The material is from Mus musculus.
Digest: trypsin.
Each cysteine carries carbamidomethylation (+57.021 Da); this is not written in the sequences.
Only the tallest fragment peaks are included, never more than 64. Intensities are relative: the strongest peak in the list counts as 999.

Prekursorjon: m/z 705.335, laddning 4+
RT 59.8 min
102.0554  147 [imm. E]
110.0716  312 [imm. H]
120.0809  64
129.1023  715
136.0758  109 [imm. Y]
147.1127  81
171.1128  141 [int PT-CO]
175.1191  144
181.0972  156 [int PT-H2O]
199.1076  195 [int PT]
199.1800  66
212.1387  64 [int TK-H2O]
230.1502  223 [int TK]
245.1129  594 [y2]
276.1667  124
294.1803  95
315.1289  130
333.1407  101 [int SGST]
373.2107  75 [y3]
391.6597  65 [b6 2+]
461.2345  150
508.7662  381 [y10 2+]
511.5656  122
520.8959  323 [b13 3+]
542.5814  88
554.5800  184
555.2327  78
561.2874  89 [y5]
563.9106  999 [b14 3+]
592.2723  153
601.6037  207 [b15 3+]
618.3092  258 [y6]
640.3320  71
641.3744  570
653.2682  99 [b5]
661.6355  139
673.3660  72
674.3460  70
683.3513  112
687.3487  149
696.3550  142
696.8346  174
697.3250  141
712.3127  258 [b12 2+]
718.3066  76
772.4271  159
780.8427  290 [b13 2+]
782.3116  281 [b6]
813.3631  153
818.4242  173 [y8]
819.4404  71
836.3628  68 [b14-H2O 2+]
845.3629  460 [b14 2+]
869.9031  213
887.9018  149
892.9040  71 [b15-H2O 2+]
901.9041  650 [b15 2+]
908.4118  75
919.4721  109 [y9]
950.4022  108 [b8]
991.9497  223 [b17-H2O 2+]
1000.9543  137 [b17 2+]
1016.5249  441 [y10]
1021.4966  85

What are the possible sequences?
YRDM[Oxidation]AEPAKETDHEIPTISGSTKPE (confidence 99%)